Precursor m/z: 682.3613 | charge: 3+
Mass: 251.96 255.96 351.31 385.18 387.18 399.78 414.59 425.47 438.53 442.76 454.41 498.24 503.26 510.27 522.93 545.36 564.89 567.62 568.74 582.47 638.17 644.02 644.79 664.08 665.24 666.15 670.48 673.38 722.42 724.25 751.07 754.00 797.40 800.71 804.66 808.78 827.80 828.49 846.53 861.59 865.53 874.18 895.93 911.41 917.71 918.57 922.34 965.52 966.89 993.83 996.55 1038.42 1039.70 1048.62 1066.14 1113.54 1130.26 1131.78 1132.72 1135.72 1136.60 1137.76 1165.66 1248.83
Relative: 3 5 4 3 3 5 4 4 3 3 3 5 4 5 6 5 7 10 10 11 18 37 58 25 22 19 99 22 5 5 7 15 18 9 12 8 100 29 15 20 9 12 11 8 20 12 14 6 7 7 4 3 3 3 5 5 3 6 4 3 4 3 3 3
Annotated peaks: y3 +EAR[Label:13C(6)15N(4)] at 385.18 | y9 at 1038.42 | y10 +P at 1135.72 | y13 2+ +EEI at 754.00 | y15 2+ +SQ at 861.59 | b16 2+ at 895.93 | y10 2+ or y15-H2O 3+ at 568.74 | y17 3+ or b12-H2O 2+ at 644.79 | y7 or b7 at 797.40 | b17-H2O 2+ or b17-NH3 2+ at 922.34
Best hit: IPLSQEEIPLQGHAFEAR[Label:13C(6)15N(4)]
Reliability: 80%
Other contenders: something unlisted (prob. 20%)
Neutral mass: 2044.062 Da

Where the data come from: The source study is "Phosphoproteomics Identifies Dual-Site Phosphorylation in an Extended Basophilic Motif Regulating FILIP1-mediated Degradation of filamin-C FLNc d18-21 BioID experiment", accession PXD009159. The sample comes from Mus musculus. The study asks which proteins lie close to the filamin-C (FLNc) Ig-like domains 18-21, including its unique insert, in contracting mouse myotubes, using quantitative BioID. SILAC-labelled C2 myotubes expressing BirA* alone, BirA*-FLNc d18-21 with biotin, or BirA*-FLNc d18-21 without biotin were mixed 1:1:1 before streptavidin pull-down. Conditions of this sample: strain: C2; material: myotubes; treatment: electrical pulse stimulation 4 h; time: differentiation day 4; extract: streptavidin pull-down of biotinylated proteins; mixed conditions: BirA* control, BirA*-FLNc d18-21 with biotin, BirA*-FLNc d18-21 without biotin. The protease used was trypsin. Instrument | LTQ Orbitrap Elite. Fragment masses are of low resolution, good to about 0.5 m/z.